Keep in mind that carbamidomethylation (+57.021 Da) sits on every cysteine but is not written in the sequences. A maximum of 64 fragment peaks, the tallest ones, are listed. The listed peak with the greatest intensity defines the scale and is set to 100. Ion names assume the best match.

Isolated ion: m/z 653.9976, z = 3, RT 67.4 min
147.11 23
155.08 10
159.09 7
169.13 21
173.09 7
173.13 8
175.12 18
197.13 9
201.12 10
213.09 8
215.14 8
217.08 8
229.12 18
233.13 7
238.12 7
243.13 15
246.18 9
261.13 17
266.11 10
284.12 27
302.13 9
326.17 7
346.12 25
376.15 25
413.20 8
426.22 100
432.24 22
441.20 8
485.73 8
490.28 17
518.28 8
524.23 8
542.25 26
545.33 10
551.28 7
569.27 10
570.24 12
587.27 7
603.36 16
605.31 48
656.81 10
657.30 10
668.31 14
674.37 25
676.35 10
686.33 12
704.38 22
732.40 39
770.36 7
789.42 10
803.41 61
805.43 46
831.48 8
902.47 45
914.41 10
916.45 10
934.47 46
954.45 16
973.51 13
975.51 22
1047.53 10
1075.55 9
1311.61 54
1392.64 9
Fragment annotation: y1 at 147.11, y2 at 246.18, y4 at 432.24, b4-NH3 at 441.20, y5 at 545.33, b5-NH3 at 570.24, b5 at 587.27, b6-H2O at 668.31, y6 at 674.37, b6 at 686.33, y7 at 803.41, y8 at 902.47, y17²⁺ at 916.45, y9 at 973.51
Likeliest peptide: QSEIEVEATAVEEIGEVK (confidence 0.99)
PTMs: none; Molecular formula: C83H138N20O34; Calculated monoisotopic mass: 1958.9684 Da; Cleavages seen: 11 of 17; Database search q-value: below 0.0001; Source protein: Diaminopimelate epimerase-like protein (SMACR_02057, A0A8S8ZXI9); Position in protein: 303-320; Residues the ladder does not order: S2-E5, E7-T9, G15-E16
Probable co-eluting peptide: ETAAPVSEEIETVSEEIK, 3+, precursor 654.32. Ions: b3 at 302.13, y5 at 605.31, y6 at 704.38, y7 at 805.43, b9 at 914.41, y8 at 934.47

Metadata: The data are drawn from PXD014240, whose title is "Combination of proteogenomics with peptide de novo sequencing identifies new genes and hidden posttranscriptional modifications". The sample was sourced from Sordaria macrospora. The protein sample was treated with trypsin for digestion.